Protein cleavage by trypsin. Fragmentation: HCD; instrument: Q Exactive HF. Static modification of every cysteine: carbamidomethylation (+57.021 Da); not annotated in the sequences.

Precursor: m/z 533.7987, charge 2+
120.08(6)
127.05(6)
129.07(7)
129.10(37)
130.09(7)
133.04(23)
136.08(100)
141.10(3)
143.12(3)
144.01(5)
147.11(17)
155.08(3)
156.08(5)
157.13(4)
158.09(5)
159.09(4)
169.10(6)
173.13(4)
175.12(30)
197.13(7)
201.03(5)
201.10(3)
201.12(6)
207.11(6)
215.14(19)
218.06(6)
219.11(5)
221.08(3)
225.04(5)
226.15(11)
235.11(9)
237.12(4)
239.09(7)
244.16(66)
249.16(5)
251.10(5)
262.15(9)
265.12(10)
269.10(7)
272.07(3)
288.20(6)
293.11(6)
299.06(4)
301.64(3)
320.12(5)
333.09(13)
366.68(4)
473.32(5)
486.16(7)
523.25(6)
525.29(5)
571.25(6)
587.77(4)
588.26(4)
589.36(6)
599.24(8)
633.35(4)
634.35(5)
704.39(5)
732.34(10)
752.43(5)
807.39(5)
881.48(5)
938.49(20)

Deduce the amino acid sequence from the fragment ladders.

Precursor (2+) at m/z 533.7987: neutral mass 1065.583 Da.

Stepping through the y ions from the C-terminus, beginning from water plus a proton (19.018):
y1 175.12: +156.10 = R
y2 288.20: +113.08 = L/I
y ion 589.36: +301.16 = a stretch of undetermined residues
y ion 752.43: +163.07 = Y
y ion 881.48: +129.05 = E
y ion 938.49: +57.01 = G
From the last y ion to the whole peptide (MH+): 128.10 = K

What the steps support is KGEY(301.16 Da)LR; they leave the rest open. L = Leu or Ile.

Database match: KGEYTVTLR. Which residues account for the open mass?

TVT weighs 301.164, for the gap of 301.16.
The peptide's calculated mass is 1065.582 Da.

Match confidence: very high, 99%
Explained peaks: 175.12 is y1, 288.20 is y2, 589.36 is y5, 752.43 is y6, 881.48 is y7, 938.49 is y8, 158.09 is y1-NH3, 169.10 is b2-NH3, 525.29 is precursor-NH3 2+, 136.08 is Imm-Y